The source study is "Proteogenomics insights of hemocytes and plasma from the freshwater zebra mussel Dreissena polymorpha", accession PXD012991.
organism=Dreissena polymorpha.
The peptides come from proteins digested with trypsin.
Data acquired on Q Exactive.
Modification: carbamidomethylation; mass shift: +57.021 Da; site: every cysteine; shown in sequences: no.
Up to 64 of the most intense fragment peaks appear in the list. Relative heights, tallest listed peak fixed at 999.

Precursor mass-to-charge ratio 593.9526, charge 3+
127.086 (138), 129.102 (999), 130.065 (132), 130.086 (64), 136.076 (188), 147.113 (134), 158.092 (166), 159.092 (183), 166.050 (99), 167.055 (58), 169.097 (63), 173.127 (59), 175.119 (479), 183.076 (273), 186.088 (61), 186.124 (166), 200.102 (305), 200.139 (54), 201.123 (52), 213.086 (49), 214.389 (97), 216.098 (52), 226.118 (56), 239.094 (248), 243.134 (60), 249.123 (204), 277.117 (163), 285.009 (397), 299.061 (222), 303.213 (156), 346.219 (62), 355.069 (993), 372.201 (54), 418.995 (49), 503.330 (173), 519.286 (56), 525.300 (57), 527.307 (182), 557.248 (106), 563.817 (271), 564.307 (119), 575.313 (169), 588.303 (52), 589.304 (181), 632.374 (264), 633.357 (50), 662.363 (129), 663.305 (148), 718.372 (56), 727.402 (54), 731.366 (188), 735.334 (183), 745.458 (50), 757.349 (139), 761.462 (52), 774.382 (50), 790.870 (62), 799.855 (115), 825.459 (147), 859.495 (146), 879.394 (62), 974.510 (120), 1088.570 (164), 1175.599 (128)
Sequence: AQFEESNDNIESLKR 99%
Mods: none | Elemental formula: C74H118N22O29 | Mass error: -4.2 ppm | Intensity explained: 24% | Bonds covered: 9 of 14 | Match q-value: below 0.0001 | Neutral mass: 1778.836 Da | Residues whose order the peaks leave open: A1-Q2, F3-E5, N7-D8, S12-L13
Identified fragments:
  158.09 y1-NH3
  175.12 y1
  183.08 b2-NH3
  200.10 b2
  200.14 y3-NH3(2+)
  303.21 y2
  503.33 y4
  588.30 y10(2+)
  632.37 y5
  745.46 y6
  790.87 y13(2+)
  859.50 y7
  1088.57 y9
  1175.60 y10